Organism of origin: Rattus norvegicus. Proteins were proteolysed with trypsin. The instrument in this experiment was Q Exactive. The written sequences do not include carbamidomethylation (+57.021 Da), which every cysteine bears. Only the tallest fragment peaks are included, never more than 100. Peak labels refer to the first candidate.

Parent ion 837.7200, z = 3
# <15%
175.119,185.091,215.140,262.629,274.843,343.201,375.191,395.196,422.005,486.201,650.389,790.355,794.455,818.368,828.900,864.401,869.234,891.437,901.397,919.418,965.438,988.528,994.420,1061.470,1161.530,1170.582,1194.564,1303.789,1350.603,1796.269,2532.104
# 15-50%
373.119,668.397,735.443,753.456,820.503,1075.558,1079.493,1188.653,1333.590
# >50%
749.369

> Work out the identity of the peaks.
175.119 y1+; 395.196 y3+; 749.369 y6+; 375.191 y6++; 864.401 y7+; 965.438 y8+; 1079.493 y9+; 1350.603 y12+; 818.368 b6+; 919.418 b7+; 1161.530 b9+; 1333.590 b11+; 1061.470 y9-H2O+; 901.397 b7-H2O+; 215.140 int(TL)

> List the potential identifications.
REVCSWTLEGDVNTDPWAGYR, 99%

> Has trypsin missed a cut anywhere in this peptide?
1 in total, after R1.

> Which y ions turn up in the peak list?
y1, y3, y6, y7, y8, y9 and y12.